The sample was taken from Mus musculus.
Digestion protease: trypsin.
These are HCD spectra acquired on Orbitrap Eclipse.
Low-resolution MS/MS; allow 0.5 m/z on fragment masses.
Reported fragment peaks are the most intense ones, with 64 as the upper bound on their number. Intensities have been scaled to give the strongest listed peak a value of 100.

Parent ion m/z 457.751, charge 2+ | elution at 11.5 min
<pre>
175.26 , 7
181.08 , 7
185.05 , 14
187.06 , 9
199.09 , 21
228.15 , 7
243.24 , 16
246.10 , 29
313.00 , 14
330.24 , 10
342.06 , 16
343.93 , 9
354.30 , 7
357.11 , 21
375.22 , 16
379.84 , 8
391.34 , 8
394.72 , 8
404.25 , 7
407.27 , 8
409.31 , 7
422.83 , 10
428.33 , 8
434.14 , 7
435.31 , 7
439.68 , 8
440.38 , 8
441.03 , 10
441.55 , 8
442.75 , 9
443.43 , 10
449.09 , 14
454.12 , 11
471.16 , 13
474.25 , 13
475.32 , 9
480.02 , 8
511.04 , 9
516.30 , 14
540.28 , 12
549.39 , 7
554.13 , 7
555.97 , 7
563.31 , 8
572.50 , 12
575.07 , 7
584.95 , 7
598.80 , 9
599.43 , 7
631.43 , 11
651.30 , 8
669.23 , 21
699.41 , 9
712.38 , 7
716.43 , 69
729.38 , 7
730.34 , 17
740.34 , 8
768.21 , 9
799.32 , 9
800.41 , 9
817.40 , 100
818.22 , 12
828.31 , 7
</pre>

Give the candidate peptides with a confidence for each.
PTNQVEVK (prob. 99%)

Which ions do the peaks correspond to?
246.10,y2 +VK
375.22,y3 +E
474.25,y4 +V
716.43,y6 +NQ
817.40,y7 +T
409.31,y7(2+)
199.09,b2 +PT
313.00,b3 +N
540.28,b5 +QV
669.23,b6 +E
228.15,y2-H2O
800.41,y7-NH3
181.08,b2-H2O
651.30,b6-H2O
740.34,a7
818.22,y7 iso1